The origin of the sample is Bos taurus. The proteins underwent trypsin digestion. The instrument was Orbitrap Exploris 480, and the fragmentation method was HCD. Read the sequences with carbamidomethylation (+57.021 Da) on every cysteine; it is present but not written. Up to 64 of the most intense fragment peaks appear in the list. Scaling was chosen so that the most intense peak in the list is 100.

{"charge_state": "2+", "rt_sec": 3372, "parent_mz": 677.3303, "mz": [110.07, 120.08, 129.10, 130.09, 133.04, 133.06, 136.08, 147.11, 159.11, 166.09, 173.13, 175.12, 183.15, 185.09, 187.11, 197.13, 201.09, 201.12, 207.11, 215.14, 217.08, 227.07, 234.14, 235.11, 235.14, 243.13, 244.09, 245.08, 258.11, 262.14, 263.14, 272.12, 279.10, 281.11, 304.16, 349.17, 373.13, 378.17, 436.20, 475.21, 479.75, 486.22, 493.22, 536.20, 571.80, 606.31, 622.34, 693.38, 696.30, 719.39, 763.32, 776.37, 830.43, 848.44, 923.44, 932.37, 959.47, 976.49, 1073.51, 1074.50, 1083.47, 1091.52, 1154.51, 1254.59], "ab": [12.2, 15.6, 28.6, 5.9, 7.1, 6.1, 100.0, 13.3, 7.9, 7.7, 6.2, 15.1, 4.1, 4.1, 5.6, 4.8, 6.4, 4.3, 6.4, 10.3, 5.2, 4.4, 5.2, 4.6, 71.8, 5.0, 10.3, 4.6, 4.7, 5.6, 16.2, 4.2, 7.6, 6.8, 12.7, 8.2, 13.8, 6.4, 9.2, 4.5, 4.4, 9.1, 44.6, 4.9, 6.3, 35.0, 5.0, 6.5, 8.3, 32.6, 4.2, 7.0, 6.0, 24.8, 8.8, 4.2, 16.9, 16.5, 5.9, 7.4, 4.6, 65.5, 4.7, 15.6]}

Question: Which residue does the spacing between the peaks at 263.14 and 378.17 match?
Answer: Between the peaks lies a gap of 115.03, matching aspartate (D), for which the residue mass is 115.03.

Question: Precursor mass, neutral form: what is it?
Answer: It comes to 1352.646 Da, via (m/z − 1.00728) × 2.

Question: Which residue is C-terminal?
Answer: Lysine, symbol K.

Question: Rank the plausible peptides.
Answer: VYDQELLGSSDK
P(correct): 99%

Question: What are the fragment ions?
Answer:
y1-H2O	129.10
y1-NH3	130.09
imm(Y)	136.08
y1	147.11
internal-EL-CO	215.14
a2	235.14
internal-EL	243.13
internal-DQ	244.09
internal-QE	258.11
y2	262.14
b2	263.14
internal-YD	279.10
y3	349.17
internal-DQE	373.13
b3	378.17
y4	436.20
y5-H2O	475.21
y9-H2O(2+)	479.75
internal-DQEL	486.22
y5	493.22
internal-YDQE	536.20
y6	606.31
y7	719.39
y8-H2O	830.43
y8	848.44
y9-NH3	959.47
y9	976.49
y10-H2O	1073.51
b10-H2O	1074.50
y10	1091.52
y11	1254.59

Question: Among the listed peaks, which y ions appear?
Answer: y1, y2, y3, y4, y5, y6, y7, y8, y9, y10 and y11.

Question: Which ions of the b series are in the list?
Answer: b2 and b3.